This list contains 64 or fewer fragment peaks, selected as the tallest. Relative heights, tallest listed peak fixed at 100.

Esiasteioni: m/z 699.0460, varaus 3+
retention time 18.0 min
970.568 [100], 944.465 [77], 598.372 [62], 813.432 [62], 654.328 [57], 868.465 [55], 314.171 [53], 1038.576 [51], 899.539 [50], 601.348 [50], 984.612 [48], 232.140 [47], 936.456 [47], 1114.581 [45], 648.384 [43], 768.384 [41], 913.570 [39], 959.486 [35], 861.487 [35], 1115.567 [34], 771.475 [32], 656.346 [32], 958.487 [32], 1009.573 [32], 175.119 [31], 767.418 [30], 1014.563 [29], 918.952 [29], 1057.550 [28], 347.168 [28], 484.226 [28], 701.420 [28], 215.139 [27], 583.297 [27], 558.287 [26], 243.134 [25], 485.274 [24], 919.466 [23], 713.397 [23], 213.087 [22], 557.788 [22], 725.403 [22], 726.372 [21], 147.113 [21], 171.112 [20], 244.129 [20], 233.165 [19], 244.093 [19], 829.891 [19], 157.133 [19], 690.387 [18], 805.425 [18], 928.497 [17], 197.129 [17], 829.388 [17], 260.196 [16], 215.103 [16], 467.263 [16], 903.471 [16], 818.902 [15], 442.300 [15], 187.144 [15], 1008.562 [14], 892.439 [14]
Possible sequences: {"RSMIIPDMIGLTIAVHN[Deamidated]GR": "99%"}
Mods: deamidation on N17 | Theoretical neutral mass: 2094.1078 Da | Precursor error: +4.0 ppm | Bond coverage: 13 of 18 | Measured neutral mass: 2094.116 Da
Fragment assignments:
* 175.12 = y1
* 232.14 = y2
* 347.17 = y3
* 484.23 = y4
* 557.79 = b10²⁺
* 558.29 = b10²⁺ M+1
* 583.30 = y5
* 601.35 = b5
* 654.33 = y6
* 656.35 = b12-NH3²⁺
* 767.42 = y7
* 813.43 = b7
* 868.47 = y8
* 944.47 = b8
* 1038.58 = y10
* 1057.55 = b9
* 1114.58 = b10

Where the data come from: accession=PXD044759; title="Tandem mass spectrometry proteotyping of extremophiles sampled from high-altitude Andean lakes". Conditions of this sample: organism: unclassified Chromatiaceae bacterium; strain: isolate SS13; material: cells. The protease used was trypsin. The data come from Q Exactive HF.